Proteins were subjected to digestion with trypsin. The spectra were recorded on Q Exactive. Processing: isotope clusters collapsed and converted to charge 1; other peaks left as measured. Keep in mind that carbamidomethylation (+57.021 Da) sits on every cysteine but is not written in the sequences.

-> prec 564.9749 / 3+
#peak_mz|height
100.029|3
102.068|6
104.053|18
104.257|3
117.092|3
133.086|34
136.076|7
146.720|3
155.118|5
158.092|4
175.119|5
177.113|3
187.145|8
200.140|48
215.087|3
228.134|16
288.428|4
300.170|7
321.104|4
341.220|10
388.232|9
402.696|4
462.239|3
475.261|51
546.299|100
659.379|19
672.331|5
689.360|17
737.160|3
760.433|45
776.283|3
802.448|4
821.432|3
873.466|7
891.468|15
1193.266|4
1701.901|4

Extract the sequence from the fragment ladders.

Since the precursor at m/z 564.9749 has charge 3+, its neutral mass is 1691.903 Da.

y series | from C-terminus | start H2O + H+ (19.018):
y1 175.119: +156.101 = R
y? 388.232: +213.113 = tentatively G + R, or N + V, order unknown
y? 475.261: +87.029 = S
y? 546.299: +71.038 = A
y? 659.379: +113.080 = L/I
y? 760.433: +101.054 = T
y? 891.468: +131.035 = M
Going from the last y ion to the whole peptide (MH+): 801.44 = a stretch of undetermined residues

Take a proton (1.007) as the start and read the b series from the N-terminus:
b2 228.134: +227.127 = tentatively A + R, or L/I + N, or Q + V, order unknown
b3 341.220: +113.086 = L/I
b? 689.360: +348.140 = a stretch of undetermined residues
b? 802.448: +113.088 = L/I

What the steps support is [gap 227.127]L[gap 348.140]LMTLAS[gap 213.113]R; they leave the rest open. Read L as L or I.

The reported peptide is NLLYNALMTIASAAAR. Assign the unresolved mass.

The gap of 227.127 is NL, calculated 227.127.
The gap of 348.140 is YNA, calculated 348.143.
The gap of 213.113 is AAA, calculated 213.111.
Total: 1691.903 Da calculated, 1691.903 Da from the precursor.

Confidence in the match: firm, 99%
Fragment assignments:
- y1+, 175.119
- y4+, 388.232
- y5+, 475.261
- y6+, 546.299
- y7+, 659.379
- y8+, 760.433
- y9+, 891.468
- b2+, 228.134
- b3+, 341.220
- b6+, 689.360
- b7+, 802.448
- y1-NH3+, 158.092
- y3-NH3+, 300.170
- y9-H2O+, 873.466
- b6-NH3+, 672.331
- a2+, 200.140
- M immonium, 104.053
- Y immonium, 136.076